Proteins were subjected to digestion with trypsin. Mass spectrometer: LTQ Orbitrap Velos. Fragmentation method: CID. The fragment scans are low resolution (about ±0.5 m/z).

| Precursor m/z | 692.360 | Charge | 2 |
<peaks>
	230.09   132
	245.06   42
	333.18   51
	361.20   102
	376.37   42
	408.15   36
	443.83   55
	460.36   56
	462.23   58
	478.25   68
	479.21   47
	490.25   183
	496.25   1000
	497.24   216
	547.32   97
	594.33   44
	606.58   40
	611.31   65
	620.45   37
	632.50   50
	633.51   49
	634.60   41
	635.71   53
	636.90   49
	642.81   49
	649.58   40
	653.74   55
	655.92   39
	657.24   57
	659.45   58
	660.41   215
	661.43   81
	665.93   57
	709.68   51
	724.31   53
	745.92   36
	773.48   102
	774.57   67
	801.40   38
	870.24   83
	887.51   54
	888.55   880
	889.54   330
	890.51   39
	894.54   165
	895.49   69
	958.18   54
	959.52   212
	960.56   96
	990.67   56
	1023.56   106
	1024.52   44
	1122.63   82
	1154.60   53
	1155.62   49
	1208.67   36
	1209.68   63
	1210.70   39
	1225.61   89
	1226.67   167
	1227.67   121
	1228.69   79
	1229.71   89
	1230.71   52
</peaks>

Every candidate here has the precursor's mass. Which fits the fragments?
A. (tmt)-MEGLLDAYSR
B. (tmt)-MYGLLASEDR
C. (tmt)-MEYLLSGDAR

Answer: A
Count of matched b and y ions: 14 for A, 3 for B and 6 for C.

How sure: 99%
Explained peaks: y4 496.25; b6 888.55; b6 M+1 889.54; y4 M+1 497.24; b4 660.41; b7 959.52; b2 490.25; y8 894.54; y9 1023.56; b5 773.48; b1 361.20; b3 547.32; b7 M+1 960.56; b8 1122.63; b4 M+1 661.43; y8 M+1 895.49; y4-H2O 478.25; b5 M+1 774.57; y5 611.31; b9 1209.68; a2 462.23; y6 724.31; a1 333.18; a4 632.50; y9 M+1 1024.52; y5-NH3 594.33; b9 M+1 1210.70; y3-NH3 408.15